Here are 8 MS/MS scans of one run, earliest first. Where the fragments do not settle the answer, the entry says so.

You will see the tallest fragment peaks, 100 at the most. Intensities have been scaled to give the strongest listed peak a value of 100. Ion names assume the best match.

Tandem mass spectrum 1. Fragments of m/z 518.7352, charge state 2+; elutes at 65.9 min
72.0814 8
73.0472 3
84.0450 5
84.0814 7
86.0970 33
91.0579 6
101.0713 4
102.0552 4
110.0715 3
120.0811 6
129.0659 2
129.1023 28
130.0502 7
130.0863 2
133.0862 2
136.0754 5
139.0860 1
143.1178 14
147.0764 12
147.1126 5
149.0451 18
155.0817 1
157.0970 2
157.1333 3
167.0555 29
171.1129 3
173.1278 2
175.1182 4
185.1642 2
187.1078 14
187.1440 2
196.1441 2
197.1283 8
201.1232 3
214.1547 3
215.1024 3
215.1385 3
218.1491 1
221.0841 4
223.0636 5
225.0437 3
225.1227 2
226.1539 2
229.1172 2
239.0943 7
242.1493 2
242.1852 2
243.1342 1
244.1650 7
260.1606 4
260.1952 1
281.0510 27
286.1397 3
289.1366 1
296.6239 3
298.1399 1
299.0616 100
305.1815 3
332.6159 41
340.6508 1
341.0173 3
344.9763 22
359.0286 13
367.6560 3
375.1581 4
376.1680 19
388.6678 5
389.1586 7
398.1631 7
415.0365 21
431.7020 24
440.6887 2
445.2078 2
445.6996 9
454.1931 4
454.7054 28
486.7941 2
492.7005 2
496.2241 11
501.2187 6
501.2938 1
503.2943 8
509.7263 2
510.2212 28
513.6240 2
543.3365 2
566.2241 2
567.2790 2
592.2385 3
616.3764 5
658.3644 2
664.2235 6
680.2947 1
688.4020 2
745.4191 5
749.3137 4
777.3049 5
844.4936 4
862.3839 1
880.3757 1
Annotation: 72.0814: immonium V, 84.0450: immonium E-H2O, 86.0970: immonium L/I, 101.0713: immonium Q, 102.0552: immonium E, 129.0659: y1-H2O, 129.1023: a2, 130.0502: y1-NH3, 139.0860: b2-H2O, 147.0764: y1, 157.0970: b2, 242.1493: y2-H2O, 243.1342: y2-NH3, 260.1606: y2, 286.1397: b3, 509.7263: p-H2O++, 510.2212: p-NH3++, 664.2235: b7, 680.2947: y6, 749.3137: a8, 777.3049: b8, 880.3757: y8
First choice: GVEAGPDLLQ with a calcium ion in place of two protons (+37.947 Da); the site is not settled - medium
Measured neutral mass: 1035.456 Da

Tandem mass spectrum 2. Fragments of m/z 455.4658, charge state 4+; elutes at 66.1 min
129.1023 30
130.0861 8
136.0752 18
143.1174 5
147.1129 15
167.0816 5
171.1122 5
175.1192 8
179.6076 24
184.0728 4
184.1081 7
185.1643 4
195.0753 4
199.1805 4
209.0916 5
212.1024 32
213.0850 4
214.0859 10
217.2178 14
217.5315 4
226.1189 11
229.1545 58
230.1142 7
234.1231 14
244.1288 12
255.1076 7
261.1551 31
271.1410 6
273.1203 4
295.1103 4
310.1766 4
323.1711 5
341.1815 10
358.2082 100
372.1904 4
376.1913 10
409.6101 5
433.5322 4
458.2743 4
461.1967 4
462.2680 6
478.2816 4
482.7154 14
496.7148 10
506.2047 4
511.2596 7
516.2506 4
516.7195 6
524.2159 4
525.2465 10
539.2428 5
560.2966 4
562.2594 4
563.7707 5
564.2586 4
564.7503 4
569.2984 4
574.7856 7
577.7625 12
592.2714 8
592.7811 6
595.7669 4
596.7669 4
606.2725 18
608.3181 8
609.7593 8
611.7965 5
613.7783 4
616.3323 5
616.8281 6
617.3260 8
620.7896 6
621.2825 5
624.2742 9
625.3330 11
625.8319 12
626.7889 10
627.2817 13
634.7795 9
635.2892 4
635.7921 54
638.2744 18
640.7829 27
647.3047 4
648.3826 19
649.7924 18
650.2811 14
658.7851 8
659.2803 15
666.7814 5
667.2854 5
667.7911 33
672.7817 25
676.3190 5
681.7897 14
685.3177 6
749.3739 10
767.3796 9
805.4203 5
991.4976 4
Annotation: 129.1023: y1-H2O, 130.0861: y1-NH3, 147.1129: y1, 179.6076: y3++, 244.1288: y2-NH3, 261.1551: y2, 295.1103: b2, 341.1815: y3-NH3, 358.2082: y3, 506.2047: b4-H2O, 524.2159: b4, 525.2465: y10++, 574.7856: y11++
First choice: FM(ox)QTFVLAPEGSVPNK and a calcium ion in place of two protons (+37.947 Da), position not fixed by the fragments - low
Measured neutral mass: 1817.834 Da

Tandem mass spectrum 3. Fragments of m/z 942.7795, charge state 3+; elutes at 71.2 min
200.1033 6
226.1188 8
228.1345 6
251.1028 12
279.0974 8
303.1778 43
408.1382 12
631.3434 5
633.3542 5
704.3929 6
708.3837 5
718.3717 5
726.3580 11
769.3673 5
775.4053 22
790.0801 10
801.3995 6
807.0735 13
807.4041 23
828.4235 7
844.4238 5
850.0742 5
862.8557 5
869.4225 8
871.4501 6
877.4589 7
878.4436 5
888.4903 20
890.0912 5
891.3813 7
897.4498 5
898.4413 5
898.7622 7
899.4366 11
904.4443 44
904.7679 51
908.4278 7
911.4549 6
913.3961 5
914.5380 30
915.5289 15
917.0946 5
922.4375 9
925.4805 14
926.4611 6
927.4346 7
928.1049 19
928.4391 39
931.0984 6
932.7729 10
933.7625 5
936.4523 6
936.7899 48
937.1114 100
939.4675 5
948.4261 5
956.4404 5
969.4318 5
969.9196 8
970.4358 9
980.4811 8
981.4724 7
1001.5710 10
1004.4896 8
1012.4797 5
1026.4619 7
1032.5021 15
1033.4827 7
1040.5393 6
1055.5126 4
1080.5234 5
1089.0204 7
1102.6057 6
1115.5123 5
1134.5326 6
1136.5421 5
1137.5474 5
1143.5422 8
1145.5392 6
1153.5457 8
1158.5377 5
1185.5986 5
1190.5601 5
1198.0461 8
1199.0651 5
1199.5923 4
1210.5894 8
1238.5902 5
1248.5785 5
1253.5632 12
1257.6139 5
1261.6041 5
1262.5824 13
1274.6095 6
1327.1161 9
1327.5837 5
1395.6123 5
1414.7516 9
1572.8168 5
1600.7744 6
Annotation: 251.1028: a2, 279.0974: b2, 303.1778: y2, 408.1382: b3, 631.3434: y5, 718.3717: y6, 775.4053: y7, 850.0742: y23+++, 871.4501: y8-NH3, 888.4903: y8, 936.7899: p-H2O+++, 937.1114: p-NH3+++, 1001.5710: y9, 1102.6057: y10, 1153.5457: y21++, 1198.0461: b22++, 1253.5632: b23-H2O++, 1262.5824: b23++, 1274.6095: y23++, 1414.7516: y13, 1572.8168: y15
First choice: DYEIENQNPLASPTNTLLGSAKEQR with a calcium ion in place of two protons (+37.947 Da); the site is not settled - fairly high
Species: Mus musculus
Measured neutral mass: 2825.317 Da

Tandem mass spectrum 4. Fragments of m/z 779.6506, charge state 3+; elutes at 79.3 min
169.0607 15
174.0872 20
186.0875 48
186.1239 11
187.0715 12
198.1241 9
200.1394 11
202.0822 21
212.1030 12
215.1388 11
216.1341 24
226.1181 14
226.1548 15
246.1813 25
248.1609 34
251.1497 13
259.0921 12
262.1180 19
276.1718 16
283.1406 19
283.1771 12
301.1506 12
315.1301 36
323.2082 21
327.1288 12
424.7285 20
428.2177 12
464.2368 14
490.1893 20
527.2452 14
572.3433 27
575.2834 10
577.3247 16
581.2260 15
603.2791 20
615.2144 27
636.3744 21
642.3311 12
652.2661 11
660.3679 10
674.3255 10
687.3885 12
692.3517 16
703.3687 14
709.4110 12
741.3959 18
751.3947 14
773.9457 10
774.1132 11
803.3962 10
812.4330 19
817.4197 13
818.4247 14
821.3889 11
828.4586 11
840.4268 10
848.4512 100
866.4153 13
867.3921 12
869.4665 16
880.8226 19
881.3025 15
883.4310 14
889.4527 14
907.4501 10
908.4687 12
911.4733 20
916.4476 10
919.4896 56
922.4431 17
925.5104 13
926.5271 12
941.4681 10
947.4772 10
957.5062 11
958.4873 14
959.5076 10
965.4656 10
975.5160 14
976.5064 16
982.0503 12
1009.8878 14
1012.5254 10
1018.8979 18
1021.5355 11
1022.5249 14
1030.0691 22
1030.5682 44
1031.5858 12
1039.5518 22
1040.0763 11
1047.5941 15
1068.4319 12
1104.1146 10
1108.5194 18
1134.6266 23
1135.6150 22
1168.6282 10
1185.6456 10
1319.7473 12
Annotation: 174.0872: a2, 202.0822: b2, 248.1609: y2, 283.1406: b3-H2O, 301.1506: b3, 464.2368: y4, 577.3247: y5, 603.2791: y10-H2O++, 692.3517: y6, 821.3889: y7, 922.4431: y8, 1009.8878: y16-H2O++, 1018.8979: y16++, 1068.4319: y17++, 1108.5194: y9
First choice: NSVEEWTTEDWTEDLSETK plus a calcium ion in place of two protons (+37.947 Da), site not determined - fairly high
Species: Mus musculus
Measured neutral mass: 2335.930 Da

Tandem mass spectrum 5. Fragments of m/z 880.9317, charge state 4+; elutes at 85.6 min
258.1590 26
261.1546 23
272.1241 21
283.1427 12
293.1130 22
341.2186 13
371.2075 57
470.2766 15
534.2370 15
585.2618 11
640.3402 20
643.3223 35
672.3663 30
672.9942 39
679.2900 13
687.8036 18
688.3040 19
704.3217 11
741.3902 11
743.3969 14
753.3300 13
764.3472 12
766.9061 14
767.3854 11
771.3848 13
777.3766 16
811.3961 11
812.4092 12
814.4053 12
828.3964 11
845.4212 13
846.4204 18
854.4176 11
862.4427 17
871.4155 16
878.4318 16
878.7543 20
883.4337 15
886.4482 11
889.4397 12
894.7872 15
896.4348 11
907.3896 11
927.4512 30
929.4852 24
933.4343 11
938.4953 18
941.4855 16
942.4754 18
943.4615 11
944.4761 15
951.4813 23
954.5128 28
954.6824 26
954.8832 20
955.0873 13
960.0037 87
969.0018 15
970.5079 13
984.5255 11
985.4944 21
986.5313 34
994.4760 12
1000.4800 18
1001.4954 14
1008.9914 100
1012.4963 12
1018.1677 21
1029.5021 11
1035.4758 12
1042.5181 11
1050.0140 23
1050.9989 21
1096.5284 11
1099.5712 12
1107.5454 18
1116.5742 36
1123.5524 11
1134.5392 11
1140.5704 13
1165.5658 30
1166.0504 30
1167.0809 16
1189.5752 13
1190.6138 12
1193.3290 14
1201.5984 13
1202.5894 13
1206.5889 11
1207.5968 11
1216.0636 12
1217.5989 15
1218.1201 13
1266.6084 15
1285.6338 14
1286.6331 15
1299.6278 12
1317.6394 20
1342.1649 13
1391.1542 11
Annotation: 272.1241: int VGD, 371.2075: b3, 470.2766: b4, 534.2370: y4, 643.3223: y11++, 672.9942: y17+++, 741.3902: b7, 777.3766: y20+++, 878.4318: y23+++, 927.4512: y24+++, 960.0037: y17-H3PO4++, 984.5255: b18++, 1000.4800: y17-NH3++, 1008.9914: y17++, 1116.5742: y20-H3PO4++, 1165.5658: y20++, 1167.0809: b21++, 1216.0636: y21++, 1217.5989: y22-H3PO4++, 1266.6084: y22++, 1285.6338: y11, 1286.6331: y11 13C
First choice: LAWVGDVFTTTPTDPRPLTS(ph)PLRQAADEEEK - medium; LAWVGDVFTTTPTDPRPLT(ph)SPLRQAADEEEK - very low
Species: Mus musculus
Measured neutral mass: 3519.698 Da

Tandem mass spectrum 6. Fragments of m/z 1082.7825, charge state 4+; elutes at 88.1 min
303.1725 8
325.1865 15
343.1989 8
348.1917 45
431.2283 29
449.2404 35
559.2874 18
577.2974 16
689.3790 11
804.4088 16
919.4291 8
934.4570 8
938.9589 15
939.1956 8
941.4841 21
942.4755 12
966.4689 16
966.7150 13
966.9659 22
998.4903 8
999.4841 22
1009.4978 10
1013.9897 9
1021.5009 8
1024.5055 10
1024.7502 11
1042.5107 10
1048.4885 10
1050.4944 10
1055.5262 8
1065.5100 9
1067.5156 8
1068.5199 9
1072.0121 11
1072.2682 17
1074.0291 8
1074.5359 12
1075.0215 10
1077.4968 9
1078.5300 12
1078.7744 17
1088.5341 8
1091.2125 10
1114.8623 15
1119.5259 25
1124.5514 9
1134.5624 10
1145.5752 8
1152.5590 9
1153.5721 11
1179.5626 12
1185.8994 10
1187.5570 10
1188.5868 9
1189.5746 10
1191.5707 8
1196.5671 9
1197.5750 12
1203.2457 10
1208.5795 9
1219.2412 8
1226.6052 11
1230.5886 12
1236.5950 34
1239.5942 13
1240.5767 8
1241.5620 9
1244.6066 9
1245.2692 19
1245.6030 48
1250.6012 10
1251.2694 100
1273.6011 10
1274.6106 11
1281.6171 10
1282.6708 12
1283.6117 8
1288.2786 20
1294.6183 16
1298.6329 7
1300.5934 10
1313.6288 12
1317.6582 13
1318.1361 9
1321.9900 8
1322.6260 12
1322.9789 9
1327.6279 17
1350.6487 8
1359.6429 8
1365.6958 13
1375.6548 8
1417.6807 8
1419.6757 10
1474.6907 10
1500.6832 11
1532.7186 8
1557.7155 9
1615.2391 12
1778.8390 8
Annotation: 325.1865: int QPV, 343.1989: int LTQ, 348.1917: b3, 431.2283: b4-H2O, 449.2404: b4, 559.2874: b5-H2O, 577.2974: b5, 689.3790: y6, 804.4088: y7, 919.4291: y8, 1048.4885: y9, 1078.5300: p-NH3++++, 1078.7744: p-NH3++++ 13C, 1119.5259: y10, 1185.8994: y30+++, 1230.5886: y11-NH3, 1251.2694: y32+++, 1327.6279: y34+++, 1359.6429: y23-H2O++, 1375.6548: y12, 1500.6832: y25++, 1532.7186: b26-NH3++
First choice: SFLTQPVTLLDIYTHWQQTSELGQKQKAEDDETLQAK plus a calcium ion in place of two protons (+37.947 Da), site not determined - low
Measured neutral mass: 4327.101 Da

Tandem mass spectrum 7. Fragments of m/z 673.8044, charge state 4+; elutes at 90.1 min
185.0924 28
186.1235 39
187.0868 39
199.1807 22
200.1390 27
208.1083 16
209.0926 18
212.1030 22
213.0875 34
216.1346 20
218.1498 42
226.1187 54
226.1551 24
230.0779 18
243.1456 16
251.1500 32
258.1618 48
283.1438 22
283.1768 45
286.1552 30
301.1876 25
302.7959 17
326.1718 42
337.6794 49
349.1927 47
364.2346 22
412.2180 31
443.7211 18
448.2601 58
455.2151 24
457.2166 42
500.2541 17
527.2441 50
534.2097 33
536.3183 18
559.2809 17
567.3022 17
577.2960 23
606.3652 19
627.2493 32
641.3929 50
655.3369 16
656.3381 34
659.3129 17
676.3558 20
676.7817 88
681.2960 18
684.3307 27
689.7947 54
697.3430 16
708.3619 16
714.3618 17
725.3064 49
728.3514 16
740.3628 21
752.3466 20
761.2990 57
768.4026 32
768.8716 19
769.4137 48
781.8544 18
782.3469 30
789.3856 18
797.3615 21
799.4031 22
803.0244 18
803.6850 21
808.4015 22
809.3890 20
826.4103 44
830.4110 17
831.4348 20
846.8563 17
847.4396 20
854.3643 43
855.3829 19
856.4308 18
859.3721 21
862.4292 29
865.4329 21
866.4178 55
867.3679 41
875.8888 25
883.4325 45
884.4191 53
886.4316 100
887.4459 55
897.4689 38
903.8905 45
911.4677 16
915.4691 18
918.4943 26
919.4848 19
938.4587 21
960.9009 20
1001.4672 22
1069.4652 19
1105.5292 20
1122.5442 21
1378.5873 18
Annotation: 200.1390: y2-H2O, 218.1498: y2, 258.1618: a2, 286.1552: b2, 326.1718: int DPI, 337.6794: y6++, 349.1927: y3, 443.7211: y8++, 448.2601: y4, 457.2166: b4, 559.2809: y5-H2O, 577.2960: y5, 656.3381: y6-H2O, 681.2960: y12-NH3++, 689.7947: y12++, 697.3430: b7-NH3, 714.3618: b7, 789.3856: y7, 867.3679: y15-NH3++, 875.8888: y15++, 886.4316: y8, 1001.4672: y9, 1378.5873: y12
First choice: VWGNVGTVEWADPIEDPDPEVMAK + a potassium ion in place of a proton (+37.956 Da) (site open) - fairly high
Species: Mus musculus
Measured neutral mass: 2691.188 Da

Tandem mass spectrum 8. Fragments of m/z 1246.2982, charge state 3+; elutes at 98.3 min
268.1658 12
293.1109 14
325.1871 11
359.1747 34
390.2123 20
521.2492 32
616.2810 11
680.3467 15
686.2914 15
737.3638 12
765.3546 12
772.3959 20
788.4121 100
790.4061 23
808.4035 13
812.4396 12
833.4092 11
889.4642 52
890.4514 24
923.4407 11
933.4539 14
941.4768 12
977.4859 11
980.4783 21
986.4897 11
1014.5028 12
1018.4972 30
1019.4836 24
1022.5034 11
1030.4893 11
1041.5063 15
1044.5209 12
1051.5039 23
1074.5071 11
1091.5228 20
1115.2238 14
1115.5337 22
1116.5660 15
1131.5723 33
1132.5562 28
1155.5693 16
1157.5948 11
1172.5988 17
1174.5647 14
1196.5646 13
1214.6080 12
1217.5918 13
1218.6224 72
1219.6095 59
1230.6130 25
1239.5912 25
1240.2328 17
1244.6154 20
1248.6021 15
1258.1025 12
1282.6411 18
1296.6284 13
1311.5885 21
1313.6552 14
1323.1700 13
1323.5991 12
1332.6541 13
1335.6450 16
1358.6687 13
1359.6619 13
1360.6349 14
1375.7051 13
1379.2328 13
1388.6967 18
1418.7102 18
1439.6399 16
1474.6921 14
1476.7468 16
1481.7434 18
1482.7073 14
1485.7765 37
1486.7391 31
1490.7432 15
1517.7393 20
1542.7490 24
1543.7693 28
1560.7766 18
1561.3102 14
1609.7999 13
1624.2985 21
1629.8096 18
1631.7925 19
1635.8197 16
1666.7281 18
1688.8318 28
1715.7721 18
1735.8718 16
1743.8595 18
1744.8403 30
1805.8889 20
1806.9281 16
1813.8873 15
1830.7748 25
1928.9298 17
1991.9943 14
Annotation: 268.1658: int PGL, 325.1871: int GPGL, 359.1747: b3, 390.2123: y3, 521.2492: y4, 616.2810: b6, 686.2914: b7-NH3, 788.4121: y7, 889.4642: y8, 1018.4972: y9, 1044.5209: b22-NH3++, 1074.5071: b11-NH3, 1091.5228: b11, 1131.5723: y10, 1218.6224: y11, 1219.6095: b12, 1313.6552: y27-NH3++, 1358.6687: b29++, 1388.6967: y13, 1485.7765: y14, 1629.8096: y16, 1735.8718: y36-H2O++, 1743.8595: y18, 1928.9298: y20
First choice: NMLEGASAGFLKPTGLFAGQGGSGPGLSLETPGIMGWK isolated at M+3 - fairly high
Modified residues: none
Chemical formula: C167H261N43O50S2
Theoretical neutral mass: 3732.8644 Da
Species: Mus musculus
Measured neutral mass: 3735.873 Da (M+3 peak)

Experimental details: Organism: Mus musculus. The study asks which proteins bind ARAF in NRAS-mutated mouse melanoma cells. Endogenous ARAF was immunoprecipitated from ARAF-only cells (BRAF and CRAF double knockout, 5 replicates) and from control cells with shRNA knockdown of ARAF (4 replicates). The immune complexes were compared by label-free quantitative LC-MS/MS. Recorded for this sample: strain: NRAS-mutated mouse melanoma cells; material: cultured melanoma cells; medium: HAM F-12 with 10% fetal bovine serum; extract: anti-ARAF immunoprecipitation, on-bead tryptic digest. The protease here was trypsin. Instrument used: Q Exactive HF-X. Fragmentation used: HCD.